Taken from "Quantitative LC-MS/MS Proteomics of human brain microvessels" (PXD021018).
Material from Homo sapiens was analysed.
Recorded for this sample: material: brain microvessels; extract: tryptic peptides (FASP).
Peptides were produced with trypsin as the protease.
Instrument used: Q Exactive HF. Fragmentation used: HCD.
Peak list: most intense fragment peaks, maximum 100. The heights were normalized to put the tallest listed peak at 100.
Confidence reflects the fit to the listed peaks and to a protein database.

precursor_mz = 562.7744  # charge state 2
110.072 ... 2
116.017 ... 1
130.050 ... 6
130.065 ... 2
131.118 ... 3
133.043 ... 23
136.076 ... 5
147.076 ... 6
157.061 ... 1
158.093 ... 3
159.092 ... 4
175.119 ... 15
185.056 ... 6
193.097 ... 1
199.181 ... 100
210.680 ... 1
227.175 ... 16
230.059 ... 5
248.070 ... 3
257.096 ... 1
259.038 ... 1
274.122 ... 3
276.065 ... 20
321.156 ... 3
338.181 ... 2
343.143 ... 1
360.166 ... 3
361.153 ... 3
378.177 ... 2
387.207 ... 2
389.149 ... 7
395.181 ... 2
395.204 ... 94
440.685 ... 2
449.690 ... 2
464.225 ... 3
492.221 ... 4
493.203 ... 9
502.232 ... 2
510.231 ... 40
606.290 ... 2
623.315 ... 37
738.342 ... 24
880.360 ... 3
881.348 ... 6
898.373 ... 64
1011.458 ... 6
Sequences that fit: {"LIC(cam)DIDGYR": 0.99}
Formula: C48H77N13O16S | Monoisotopic mass: 1123.5332 Da | Share of listed intensity explained: 90% | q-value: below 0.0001 | From protein: Collagen alpha-1(IV) chain (COL4A1, P02462) | Specificity: one end was not made by the enzyme | Order not shown by the fragments: none
Matched peaks: [(133.043, "imm. C(cam)"), (136.076, "imm. Y"), (158.093, "y1-NH3"), (175.119, "y1"), (199.181, "a2"), (227.175, "b2"), (248.070, "C(cam)D-CO internal"), (274.122, "IC(cam) internal"), (276.065, "C(cam)D internal"), (321.156, "y2-NH3"), (338.181, "y2"), (378.177, "y3-NH3"), (387.207, "b3"), (389.149, "IC(cam)D internal"), (395.204, "y3"), (440.685, "y7-H2O(2+)"), (449.690, "y7(2+)"), (492.221, "y4-H2O"), (493.203, "y4-NH3"), (502.232, "b4"), (510.231, "y4"), (606.290, "y5-NH3"), (623.315, "y5"), (738.342, "y6"), (880.360, "y7-H2O"), (881.348, "y7-NH3"), (898.373, "y7"), (1011.458, "y8")]